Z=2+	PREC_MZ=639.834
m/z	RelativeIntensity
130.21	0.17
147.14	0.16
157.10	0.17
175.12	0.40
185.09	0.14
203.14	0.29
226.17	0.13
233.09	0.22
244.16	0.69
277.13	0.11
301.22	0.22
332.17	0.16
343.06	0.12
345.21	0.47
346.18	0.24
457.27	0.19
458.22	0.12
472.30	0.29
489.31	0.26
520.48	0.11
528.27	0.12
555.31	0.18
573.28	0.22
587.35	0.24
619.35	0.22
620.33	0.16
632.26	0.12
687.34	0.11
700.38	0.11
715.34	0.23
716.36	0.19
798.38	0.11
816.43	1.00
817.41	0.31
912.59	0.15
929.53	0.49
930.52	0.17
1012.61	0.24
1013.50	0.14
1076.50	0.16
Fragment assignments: 147.14 = y1 | 244.16 = y2 | 345.21 = y3 | 587.35 = y5 | 715.34 = y6 | 816.43 = y7 | 929.53 = y8 | 1076.50 = y9 | 203.14 = b2 | 226.17 = y2-H2O | 185.09 = b2-H2O | 332.17 = b3-H2O | 175.12 = a2 | 817.41 = y7 isotope | 930.52 = y8 isotope
Sequence: TTM[Oxidation]LTQEITPK
Reliability: 99%
Monoisotopic mass: 1277.6537 Da | Bond coverage: 8 of 10 | Order not fixed by the main ion series: E7-I8

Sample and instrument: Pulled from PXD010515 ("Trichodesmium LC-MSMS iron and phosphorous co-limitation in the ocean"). Sampled organism(s): Trichodesmium erythraeum IMS101. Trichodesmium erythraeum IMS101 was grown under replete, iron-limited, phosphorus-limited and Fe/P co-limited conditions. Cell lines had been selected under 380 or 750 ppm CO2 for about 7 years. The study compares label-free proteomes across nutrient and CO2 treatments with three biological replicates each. Conditions of this sample: strain: IMS101. Digestion protease: trypsin. Spectra were acquired on Orbitrap Fusion. Fragment tolerance: 0.5 m/z.